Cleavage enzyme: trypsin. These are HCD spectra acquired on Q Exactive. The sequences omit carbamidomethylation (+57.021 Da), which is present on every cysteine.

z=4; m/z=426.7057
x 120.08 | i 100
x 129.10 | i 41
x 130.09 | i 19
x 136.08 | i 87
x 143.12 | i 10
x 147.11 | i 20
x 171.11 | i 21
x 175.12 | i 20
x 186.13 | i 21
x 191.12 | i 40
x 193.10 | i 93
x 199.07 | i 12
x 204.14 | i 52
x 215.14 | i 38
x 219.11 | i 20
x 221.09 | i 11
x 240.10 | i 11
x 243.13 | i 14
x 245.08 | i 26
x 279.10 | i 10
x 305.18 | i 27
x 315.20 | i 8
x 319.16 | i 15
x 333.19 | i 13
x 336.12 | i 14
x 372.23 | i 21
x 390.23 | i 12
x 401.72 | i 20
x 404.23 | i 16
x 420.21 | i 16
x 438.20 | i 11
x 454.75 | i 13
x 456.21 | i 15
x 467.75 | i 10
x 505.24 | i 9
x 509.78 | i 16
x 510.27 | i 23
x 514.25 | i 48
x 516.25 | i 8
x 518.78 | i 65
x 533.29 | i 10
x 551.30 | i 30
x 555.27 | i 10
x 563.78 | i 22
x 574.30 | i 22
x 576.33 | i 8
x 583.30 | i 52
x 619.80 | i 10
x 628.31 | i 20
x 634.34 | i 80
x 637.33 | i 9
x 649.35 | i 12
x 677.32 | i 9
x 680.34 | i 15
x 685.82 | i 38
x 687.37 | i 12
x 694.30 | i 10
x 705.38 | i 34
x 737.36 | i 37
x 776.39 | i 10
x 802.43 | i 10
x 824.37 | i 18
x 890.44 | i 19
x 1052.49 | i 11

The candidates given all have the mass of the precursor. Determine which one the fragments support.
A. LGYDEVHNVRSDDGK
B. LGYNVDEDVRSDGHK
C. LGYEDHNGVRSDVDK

LGYDEVHNVRSDDGK, labeled A. The b and y ion matches total 11 for A, 4 for B and 4 for C.

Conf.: almost certain
What each peak is: 147.11 y1; 204.14 y2; 319.16 y3; 776.39 y7; 890.44 y8; 563.78 y10^2; 628.31 y11^2; 685.82 y12^2; 171.11 b2; 677.32 b6; 514.25 b9^2; 129.10 y1-H2O; 130.09 y1-NH3; 186.13 y2-H2O; 555.27 y10-NH3^2; 505.24 b9-H2O^2; 143.12 a2; 336.12 int GYD; 136.08 immonium Y